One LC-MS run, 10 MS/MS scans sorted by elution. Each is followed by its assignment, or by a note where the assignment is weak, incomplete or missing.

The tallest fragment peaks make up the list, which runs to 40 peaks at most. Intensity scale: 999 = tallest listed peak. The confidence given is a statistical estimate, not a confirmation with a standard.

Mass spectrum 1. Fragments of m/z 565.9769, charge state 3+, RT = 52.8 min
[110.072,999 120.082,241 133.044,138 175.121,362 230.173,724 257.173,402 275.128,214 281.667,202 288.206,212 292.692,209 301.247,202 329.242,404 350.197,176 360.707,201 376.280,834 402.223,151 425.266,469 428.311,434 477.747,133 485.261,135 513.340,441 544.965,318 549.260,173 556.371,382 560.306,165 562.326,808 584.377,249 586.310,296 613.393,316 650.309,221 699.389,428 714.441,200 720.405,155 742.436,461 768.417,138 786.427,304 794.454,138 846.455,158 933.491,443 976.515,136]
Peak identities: [(376.280, "y1"), (513.340, "y2"), (257.173, "y2^2"), (584.377, "y3"), (292.692, "y3^2"), (794.454, "y5"), (477.747, "y6^2"), (329.242, "b1"), (428.311, "b2"), (556.371, "b3"), (613.393, "b4"), (742.436, "b5"), (720.405, "y4-17"), (360.707, "y4-17^2"), (301.247, "a1"), (714.441, "a5"), (560.306, "prec-17^3"), (110.072, "imm(H)"), (133.044, "imm(C(cam))"), (230.173, "cleaved tag")]
First choice: [+229.1629]-VVQGEC[+57.0215]GH[+15.9949]AHK[+229.1629]
Conf.: 75%

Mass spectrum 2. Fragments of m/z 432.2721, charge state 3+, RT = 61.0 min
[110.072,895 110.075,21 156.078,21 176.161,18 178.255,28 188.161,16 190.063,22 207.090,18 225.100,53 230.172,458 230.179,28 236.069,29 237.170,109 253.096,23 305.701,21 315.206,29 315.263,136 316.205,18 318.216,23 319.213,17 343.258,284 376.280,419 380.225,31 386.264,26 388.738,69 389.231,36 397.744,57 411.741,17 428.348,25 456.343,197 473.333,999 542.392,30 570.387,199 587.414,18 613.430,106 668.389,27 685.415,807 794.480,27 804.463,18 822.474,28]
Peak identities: [(376.280, "y1"), (473.333, "y2"), (237.170, "y2^2"), (305.701, "y3^2"), (343.258, "b1"), (456.343, "b2"), (570.387, "b3"), (685.415, "b4"), (822.474, "b5"), (411.741, "b5^2"), (668.389, "b4-17"), (804.463, "b5-18"), (315.263, "a1"), (428.348, "a2"), (542.392, "a3"), (794.480, "a5"), (225.100, "int DH-28"), (253.096, "int DH"), (110.072, "imm(H)"), (230.172, "cleaved tag")]
First choice: [+229.1629]-IINDHPK[+229.1629]
Conf.: 99%

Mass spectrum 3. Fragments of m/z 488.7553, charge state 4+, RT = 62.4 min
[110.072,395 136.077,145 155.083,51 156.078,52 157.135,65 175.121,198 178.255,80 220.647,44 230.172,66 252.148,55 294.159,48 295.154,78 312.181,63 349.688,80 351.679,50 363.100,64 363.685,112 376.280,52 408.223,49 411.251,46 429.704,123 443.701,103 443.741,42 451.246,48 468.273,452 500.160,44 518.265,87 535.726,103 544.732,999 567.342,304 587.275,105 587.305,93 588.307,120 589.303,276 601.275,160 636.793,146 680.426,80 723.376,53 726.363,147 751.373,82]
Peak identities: [(175.121, "y1"), (312.181, "y2"), (411.251, "y3"), (468.273, "y4"), (567.342, "y5"), (680.426, "y6"), (518.265, "b3"), (589.303, "b4"), (726.363, "b5"), (363.685, "b5^2"), (443.701, "b6^2"), (544.732, "b8^2"), (601.275, "b9^2"), (636.793, "b10^2"), (295.154, "y2-17"), (451.246, "y4-17"), (535.726, "b8-18^2"), (294.159, "int GVH"), (363.100, "int C[+57.0215]SD"), (500.160, "int HC[+57.0215]SD"), (110.072, "imm(H)"), (230.172, "cleaved tag")]
First choice: [+229.1629]-C[+57.0215]GAAHC[+57.0215]SDIAIVGVHR
Conf.: 99%

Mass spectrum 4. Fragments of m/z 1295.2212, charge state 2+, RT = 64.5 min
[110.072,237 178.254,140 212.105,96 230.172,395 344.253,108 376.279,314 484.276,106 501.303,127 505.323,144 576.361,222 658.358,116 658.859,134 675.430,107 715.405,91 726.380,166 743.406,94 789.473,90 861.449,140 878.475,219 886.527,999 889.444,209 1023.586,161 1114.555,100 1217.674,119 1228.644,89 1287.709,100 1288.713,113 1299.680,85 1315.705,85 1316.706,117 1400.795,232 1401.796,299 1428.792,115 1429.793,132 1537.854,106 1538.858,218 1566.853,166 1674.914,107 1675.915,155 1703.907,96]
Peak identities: [(376.279, "y1"), (505.323, "y2"), (576.361, "y3"), (675.430, "y4"), (789.473, "y5"), (886.527, "y6"), (1023.586, "y7"), (501.303, "b2"), (743.406, "b4"), (1315.705, "b10"), (658.358, "b10^2"), (1428.792, "b11"), (484.276, "b2-17"), (726.380, "b4-17"), (889.444, "b5-17"), (1114.555, "b8-17"), (1287.709, "a10"), (1400.795, "a11"), (212.105, "int PN"), (110.072, "imm(H)"), (230.172, "cleaved tag"), (658.859, "b10^2+i"), (1288.713, "a10+i"), (1316.706, "b10+i"), (1401.796, "a11+i"), (1429.793, "b11+i")]
First choice: [+229.1629]-RDQNYPGAIAIHHPNVAEK[+229.1629] picked at isotope +1
Conf.: 98%

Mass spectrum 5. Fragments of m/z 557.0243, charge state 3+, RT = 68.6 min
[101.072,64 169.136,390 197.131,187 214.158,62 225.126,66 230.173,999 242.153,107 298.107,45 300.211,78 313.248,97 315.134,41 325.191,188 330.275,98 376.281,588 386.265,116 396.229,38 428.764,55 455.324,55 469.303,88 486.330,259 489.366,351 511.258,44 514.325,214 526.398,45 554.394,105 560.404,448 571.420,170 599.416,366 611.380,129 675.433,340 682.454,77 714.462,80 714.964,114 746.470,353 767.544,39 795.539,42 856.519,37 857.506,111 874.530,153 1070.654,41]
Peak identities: [(376.281, "y1"), (489.366, "y2"), (560.404, "y3"), (675.433, "y4"), (746.470, "y5"), (874.530, "y6"), (1070.654, "y8"), (714.462, "y9^2"), (242.153, "b2"), (599.416, "b3"), (300.211, "b3^2"), (795.539, "b5"), (856.519, "y6-18"), (857.506, "y6-17"), (428.764, "y6-18^2"), (225.126, "b2-17"), (214.158, "a2"), (571.420, "a3"), (767.544, "a5"), (169.136, "int PV-28"), (197.131, "int PV"), (315.134, "int QAD"), (325.191, "int PVQ"), (396.229, "int PVQA"), (455.324, "int K[+229.1629]P"), (486.330, "int QK[+229.1629]"), (511.258, "int PVQAD"), (554.394, "int K[+229.1629]PV"), (682.454, "int QK[+229.1629]PV"), (101.072, "imm(Q)"), (230.173, "cleaved tag"), (714.964, "y9^2+i")]
First choice: IQK[+229.1629]PVQADALK[+229.1629]
Conf.: 99%

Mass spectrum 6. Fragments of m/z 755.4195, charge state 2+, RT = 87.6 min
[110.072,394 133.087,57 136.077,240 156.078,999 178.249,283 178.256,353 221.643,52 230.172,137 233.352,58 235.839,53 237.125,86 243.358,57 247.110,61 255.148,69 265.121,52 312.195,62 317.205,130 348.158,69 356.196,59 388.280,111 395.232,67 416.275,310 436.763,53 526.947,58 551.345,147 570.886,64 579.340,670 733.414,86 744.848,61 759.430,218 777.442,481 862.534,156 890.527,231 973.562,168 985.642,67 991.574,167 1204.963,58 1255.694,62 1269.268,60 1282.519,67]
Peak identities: [(156.078, "y1"), (255.148, "y2"), (356.196, "y3"), (317.205, "b1"), (416.275, "b2"), (579.340, "b3"), (777.442, "b5"), (890.527, "b6"), (991.574, "b7"), (1255.694, "b9"), (759.430, "b5-18"), (973.562, "b7-18"), (388.280, "a2"), (551.345, "a3"), (862.534, "a6"), (237.125, "int TY-28"), (247.110, "int TY-18"), (265.121, "int TY"), (312.195, "int PTL"), (110.072, "imm(H)"), (136.077, "imm(Y)"), (230.172, "cleaved tag")]
First choice: [+229.1629]-SVYPTLTYTVH
Conf.: 99%

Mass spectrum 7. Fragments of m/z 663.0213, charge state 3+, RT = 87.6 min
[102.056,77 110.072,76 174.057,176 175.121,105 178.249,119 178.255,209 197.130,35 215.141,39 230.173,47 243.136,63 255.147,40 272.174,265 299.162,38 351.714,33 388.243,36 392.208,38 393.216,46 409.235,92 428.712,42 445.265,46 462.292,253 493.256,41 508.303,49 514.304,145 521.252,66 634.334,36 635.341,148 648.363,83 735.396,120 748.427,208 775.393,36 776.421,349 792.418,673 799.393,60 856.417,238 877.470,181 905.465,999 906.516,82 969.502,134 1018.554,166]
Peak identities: [(175.121, "y1"), (272.174, "y2"), (409.235, "y3"), (508.303, "y4"), (799.393, "y7"), (856.417, "y8"), (428.712, "y8^2"), (969.502, "y9"), (388.243, "b2"), (445.265, "b3"), (776.421, "b5"), (905.465, "b6"), (1018.554, "b7"), (255.147, "y2-17"), (392.208, "y3-17"), (648.363, "y6-64"), (735.396, "y7-64"), (792.418, "y8-64"), (748.427, "a5"), (877.470, "a6"), (215.141, "int IE-28"), (243.136, "int IE"), (102.056, "imm(E)"), (110.072, "imm(H)"), (230.173, "cleaved tag")]
First choice: [+229.1629]-GTGW[+31.9898]IEILGSGM[+15.9949]VHPR
Conf.: 90%

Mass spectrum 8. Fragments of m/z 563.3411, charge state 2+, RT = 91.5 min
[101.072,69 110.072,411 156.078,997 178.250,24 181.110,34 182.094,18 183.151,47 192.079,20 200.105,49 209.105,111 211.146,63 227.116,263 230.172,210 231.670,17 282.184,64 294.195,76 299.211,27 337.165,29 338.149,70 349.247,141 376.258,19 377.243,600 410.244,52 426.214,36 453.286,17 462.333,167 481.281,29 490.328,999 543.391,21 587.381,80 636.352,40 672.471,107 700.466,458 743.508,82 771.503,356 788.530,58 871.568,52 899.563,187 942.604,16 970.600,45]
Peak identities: [(156.078, "y1"), (227.116, "y2"), (426.214, "y4"), (636.352, "y6"), (377.243, "b1"), (490.328, "b2"), (587.381, "b3"), (700.466, "b4"), (771.503, "b5"), (899.563, "b6"), (970.600, "b7"), (209.105, "y2-18"), (337.165, "y3-18"), (338.149, "y3-17"), (349.247, "a1"), (462.333, "a2"), (672.471, "a4"), (743.508, "a5"), (871.568, "a6"), (942.604, "a7"), (183.151, "int IP-28"), (200.105, "int AQ"), (211.146, "int IP"), (282.184, "int PLA"), (410.244, "int PLAQ"), (481.281, "int PLAQA"), (101.072, "imm(Q)"), (110.072, "imm(H)"), (230.172, "cleaved tag")]
First choice: [+229.1629]-FIPLAQAH
Conf.: 99%

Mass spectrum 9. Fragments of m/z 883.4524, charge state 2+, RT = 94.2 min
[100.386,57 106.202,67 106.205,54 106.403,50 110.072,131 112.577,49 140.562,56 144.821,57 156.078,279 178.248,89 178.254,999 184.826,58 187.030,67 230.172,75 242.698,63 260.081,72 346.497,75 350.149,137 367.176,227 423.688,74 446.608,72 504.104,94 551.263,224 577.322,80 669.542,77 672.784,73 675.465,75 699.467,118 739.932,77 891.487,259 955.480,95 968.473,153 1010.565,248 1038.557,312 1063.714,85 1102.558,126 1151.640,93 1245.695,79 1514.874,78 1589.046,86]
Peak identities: [(156.078, "y1"), (367.176, "y3"), (551.263, "y5"), (955.480, "b7"), (1102.558, "b8"), (350.149, "y3-17"), (577.322, "b3-64"), (891.487, "b7-64"), (1038.557, "b8-64"), (1151.640, "b9-64"), (110.072, "imm(H)"), (230.172, "cleaved tag")]
First choice: [+229.1629]-M[+15.9949]YTLGSGFIPSPNH
Conf.: 85%

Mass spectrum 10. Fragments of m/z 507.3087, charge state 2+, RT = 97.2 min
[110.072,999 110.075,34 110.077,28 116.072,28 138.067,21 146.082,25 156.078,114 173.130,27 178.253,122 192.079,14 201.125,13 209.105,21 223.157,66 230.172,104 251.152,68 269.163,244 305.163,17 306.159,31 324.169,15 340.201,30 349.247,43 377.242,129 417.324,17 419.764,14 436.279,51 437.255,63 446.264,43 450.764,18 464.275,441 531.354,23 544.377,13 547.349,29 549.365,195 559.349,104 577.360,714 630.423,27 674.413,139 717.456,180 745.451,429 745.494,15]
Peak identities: [(269.163, "y2"), (340.201, "y3"), (437.255, "y4"), (377.242, "b1"), (464.275, "b2"), (577.360, "b3"), (674.413, "b4"), (745.451, "b5"), (251.152, "y2-18"), (446.264, "b2-18"), (559.349, "b3-18"), (349.247, "a1"), (436.279, "a2"), (549.365, "a3"), (717.456, "a5"), (173.130, "int SI-28"), (201.125, "int SI"), (209.105, "int AH"), (306.159, "int PAH"), (110.072, "imm(H)"), (230.172, "cleaved tag")]
First choice: [+229.1629]-FSIPAHL
Conf.: 95%

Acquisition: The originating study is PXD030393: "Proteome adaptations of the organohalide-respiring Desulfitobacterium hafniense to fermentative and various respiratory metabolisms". Sample from Desulfitobacterium hafniense DCB-2. Experimental condition: strain: DCB-2; material: cells; extract: OFF-Gel peptide fraction; fraction: 10. Enzyme: trypsin. The measurements used Orbitrap Fusion Lumos as the mass spectrometer and HCD for fragmentation.